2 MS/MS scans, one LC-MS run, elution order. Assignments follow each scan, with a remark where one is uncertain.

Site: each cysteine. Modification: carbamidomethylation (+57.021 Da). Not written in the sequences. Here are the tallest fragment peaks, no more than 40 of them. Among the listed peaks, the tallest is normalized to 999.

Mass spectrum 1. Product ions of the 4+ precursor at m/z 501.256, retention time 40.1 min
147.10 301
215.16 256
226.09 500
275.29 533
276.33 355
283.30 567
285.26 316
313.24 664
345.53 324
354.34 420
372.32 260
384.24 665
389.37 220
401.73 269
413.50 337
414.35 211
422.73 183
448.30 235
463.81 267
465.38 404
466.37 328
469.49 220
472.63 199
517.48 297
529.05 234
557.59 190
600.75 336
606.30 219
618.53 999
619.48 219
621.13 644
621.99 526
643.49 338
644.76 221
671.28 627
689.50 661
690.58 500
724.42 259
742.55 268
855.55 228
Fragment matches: no ion series assigned
Top hit: unassigned

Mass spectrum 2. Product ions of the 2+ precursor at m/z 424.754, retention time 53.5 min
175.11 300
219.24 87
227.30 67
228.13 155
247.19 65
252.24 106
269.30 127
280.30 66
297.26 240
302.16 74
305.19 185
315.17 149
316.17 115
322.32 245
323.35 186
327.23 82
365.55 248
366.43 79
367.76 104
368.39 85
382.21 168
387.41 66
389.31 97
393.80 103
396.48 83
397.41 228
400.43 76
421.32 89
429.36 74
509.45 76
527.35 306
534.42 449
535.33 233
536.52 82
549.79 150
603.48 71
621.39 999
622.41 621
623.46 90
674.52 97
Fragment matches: 175.11 y1 +R, 322.32 y2 +F, 534.42 y4 +VI, 621.39 y5 +S, 367.76 y6(2+) +L, 228.13 b2 +NL, 315.17 b3 +S, 527.35 b5 +VI, 674.52 b6 +F, 305.19 y2-NH3, 603.48 y5-H2O, 302.16 y5-H2O(2+), 297.26 b3-H2O, 509.45 b5-H2O
Top hit: NLSVIFR [85%]; something else [15%]
Modified residues: none | Matched intensity: 50%

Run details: Sample origin: Sus scrofa domesticus. The study characterises the proteomes of boar epididymal spermatozoa, ejaculated spermatozoa and seminal plasma to identify seminal plasma proteins bound to ejaculated sperm. Pooled samples from several boars were separated by SDS-PAGE into 20 gel bands each, and each band was analysed by nanoLC-MS/MS, in technical triplicate for the sperm samples. For digestion, trypsin was used. Spectra were acquired by CID fragmentation; the instrument was LTQ Orbitrap Velos. The fragment scans are low resolution (about ±0.5 m/z).